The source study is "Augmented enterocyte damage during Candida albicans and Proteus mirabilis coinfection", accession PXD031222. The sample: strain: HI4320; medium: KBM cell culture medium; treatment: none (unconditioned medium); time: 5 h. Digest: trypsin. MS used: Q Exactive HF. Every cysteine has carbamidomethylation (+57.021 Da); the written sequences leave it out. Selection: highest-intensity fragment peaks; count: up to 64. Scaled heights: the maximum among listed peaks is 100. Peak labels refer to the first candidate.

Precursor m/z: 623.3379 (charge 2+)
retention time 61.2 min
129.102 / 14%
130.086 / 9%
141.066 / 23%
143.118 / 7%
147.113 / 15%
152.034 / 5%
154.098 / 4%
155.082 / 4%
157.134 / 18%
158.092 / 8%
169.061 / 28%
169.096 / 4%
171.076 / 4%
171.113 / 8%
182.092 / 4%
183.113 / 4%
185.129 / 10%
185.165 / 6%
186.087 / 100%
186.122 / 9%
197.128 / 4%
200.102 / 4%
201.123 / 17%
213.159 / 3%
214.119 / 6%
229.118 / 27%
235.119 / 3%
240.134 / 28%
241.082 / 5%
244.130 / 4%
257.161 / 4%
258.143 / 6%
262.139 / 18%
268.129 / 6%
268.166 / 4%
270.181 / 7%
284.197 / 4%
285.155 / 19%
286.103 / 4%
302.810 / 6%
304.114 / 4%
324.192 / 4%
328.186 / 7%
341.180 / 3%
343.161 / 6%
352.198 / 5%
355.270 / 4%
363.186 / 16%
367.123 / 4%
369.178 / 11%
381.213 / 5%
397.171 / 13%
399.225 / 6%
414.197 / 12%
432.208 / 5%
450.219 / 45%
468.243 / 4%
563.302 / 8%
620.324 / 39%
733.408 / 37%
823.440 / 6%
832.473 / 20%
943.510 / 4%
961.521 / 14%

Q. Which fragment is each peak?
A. y1 = 147.113 | y2 = 262.139 | y3 = 363.186 | y4 = 450.219 | y5 = 563.302 | y6 = 620.324 | y7 = 733.408 | y8 = 832.473 | y9 = 961.521 | b2 = 186.087 | b3 = 285.155 | b4 = 414.197 | y1-18 = 129.102 | y1-17 = 130.086 | y2-18 = 244.130 | y4-18 = 432.208 | y9-18 = 943.510 | b2-17 = 169.061 | b3-17 = 268.129 | b4-17 = 397.171 | a2 = 158.092 | a3 = 257.161 | internal LG-28 = 143.118 | internal LG = 171.113 | internal IS-18 = 183.113 | internal VL-28 = 185.165 | internal NV-28 = 186.122 | internal IS = 201.123 | internal VL = 213.159 | internal NV = 214.119 | internal VE = 229.118 | internal GIS-18 = 240.134 | internal GIS = 258.143 | internal VLG = 270.181 | internal LGI = 284.197 | internal STD-18 = 286.103 | internal STD = 304.114 | internal VEV = 328.186 | internal NVE = 343.161 | internal EVLG = 399.225

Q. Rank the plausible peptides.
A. {"ANVEVLGISTDK": "very strong"}

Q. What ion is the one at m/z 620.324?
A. m/z 620.324 corresponds to y6, i.e. the last 6 residues (GISTDK), charge 1+.

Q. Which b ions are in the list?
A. b2, b3 and b4.